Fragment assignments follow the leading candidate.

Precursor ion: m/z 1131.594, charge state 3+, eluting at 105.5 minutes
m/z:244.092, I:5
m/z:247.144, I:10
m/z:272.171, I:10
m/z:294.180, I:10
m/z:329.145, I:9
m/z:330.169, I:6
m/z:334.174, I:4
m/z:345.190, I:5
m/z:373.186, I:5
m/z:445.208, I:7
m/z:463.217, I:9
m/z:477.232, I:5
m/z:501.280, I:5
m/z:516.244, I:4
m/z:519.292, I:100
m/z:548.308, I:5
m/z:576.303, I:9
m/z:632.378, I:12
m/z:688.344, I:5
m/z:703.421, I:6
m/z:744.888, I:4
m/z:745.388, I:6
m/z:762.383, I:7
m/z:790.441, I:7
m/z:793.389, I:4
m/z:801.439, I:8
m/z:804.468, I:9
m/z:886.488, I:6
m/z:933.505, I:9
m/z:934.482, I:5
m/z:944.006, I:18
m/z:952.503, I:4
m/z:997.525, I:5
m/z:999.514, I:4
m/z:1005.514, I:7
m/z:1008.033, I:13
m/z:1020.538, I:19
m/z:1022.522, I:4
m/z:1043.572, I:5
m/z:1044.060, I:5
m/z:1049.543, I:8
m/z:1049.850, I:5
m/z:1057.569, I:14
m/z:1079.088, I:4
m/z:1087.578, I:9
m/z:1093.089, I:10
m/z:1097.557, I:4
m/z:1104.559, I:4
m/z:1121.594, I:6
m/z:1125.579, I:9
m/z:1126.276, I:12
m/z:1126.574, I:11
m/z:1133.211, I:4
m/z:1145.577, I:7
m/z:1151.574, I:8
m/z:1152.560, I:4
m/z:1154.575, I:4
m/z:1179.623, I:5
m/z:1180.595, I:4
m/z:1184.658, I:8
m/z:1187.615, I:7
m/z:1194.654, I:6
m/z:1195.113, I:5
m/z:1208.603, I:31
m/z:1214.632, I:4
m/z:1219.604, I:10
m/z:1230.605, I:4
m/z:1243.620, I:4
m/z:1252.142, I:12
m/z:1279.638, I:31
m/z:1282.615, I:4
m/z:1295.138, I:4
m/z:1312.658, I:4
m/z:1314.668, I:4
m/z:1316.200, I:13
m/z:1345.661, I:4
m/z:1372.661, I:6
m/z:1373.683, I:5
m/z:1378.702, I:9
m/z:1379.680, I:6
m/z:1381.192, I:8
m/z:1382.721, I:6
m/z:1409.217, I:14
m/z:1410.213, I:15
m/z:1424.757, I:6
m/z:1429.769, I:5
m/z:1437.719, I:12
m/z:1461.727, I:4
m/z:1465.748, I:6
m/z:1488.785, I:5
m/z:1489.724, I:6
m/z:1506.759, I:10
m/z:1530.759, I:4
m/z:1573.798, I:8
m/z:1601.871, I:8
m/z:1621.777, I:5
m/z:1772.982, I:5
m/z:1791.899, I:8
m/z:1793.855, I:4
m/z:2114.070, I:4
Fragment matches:
m/z 294.180: y(2) +FK
m/z 519.292: y(5) +PGA
m/z 632.378: y(6) +L
m/z 703.421: y(7) +A
m/z 804.468: y(8) +T
m/z 933.505: y(9) +E
m/z 1020.538: y(10) +S
m/z 1151.574: y(11) +M
m/z 1208.603: y(12) +G
m/z 1279.638: y(13) +A
m/z 1378.702: y(14) +V
m/z 1506.759: y(15) +Q
m/z 1621.777: y(16) +D
m/z 1791.899: y(18) +GL
m/z 1087.578: y(21) 2+ +RII
m/z 1194.654: y(23) 2+ +VD
m/z 1252.142: y(24) 2+ +D
m/z 1316.200: y(25) 2+ +K
m/z 1409.217: y(26) 2+ +W
m/z 1465.748: y(27) 2+ +L
m/z 1573.798: y(29) 2+ +SE
m/z 1049.543: y(29) 3+
m/z 247.144: b(2) +FV
m/z 334.174: b(3) +S
m/z 463.217: b(4) +E
m/z 576.303: b(5) +L
m/z 762.383: b(6) +W
m/z 1005.514: b(8) +KD
m/z 1104.559: b(9) +V
m/z 1219.604: b(10) +D
m/z 688.344: b(11) 2+ +R
m/z 1488.785: b(12) +I
m/z 744.888: b(12) 2+
m/z 1601.871: b(13) +I
m/z 801.439: b(13) 2+
m/z 886.488: b(15) 2+ +GL
m/z 944.006: b(16) 2+ +D
m/z 1008.033: b(17) 2+ +Q
m/z 1057.569: b(18) 2+ +V
m/z 1093.089: b(19) 2+ +A
m/z 1121.594: b(20) 2+ +G
m/z 1295.138: b(23) 2+ +MSE
m/z 1345.661: b(24) 2+ +T
m/z 1381.192: b(25) 2+ +A
m/z 1437.719: b(26) 2+ +L
m/z 1489.724: y(15)-NH3
m/z 1079.088: y(21)-NH3 2+
m/z 1243.620: y(24)-NH3 2+
m/z 445.208: b(4)-H2O
m/z 999.514: b(17)-NH3 2+
m/z 1372.661: b(25)-NH3 2+
m/z 548.308: a(5)
m/z 1125.579: p-H2O 3+
m/z 244.092: int. DQ
m/z 373.186: int. PGAF
m/z 516.244: int. SELW
m/z 745.388: b(12) 2+ isotope
Candidate: FVSELWKDVDRIIGLDQVAGMSETALPGAFK
Chance of being right: 0.99
Modifications: none
Matched intensity: 71%
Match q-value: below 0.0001
From protein: Myosin-9 (Myh9, Q8VDD5)
Taxon: Mus musculus
Measured neutral mass: 3391.760 Da

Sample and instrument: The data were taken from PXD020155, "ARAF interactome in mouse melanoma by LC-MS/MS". organism=Mus musculus. The sample: strain: NRAS-mutated mouse melanoma cells; material: cultured melanoma cells; medium: HAM F-12 with 10% fetal bovine serum; extract: anti-ARAF immunoprecipitation, on-bead tryptic digest. Proteins were cut into peptides with trypsin. The instrument was Q Exactive HF-X, and the fragmentation method was HCD.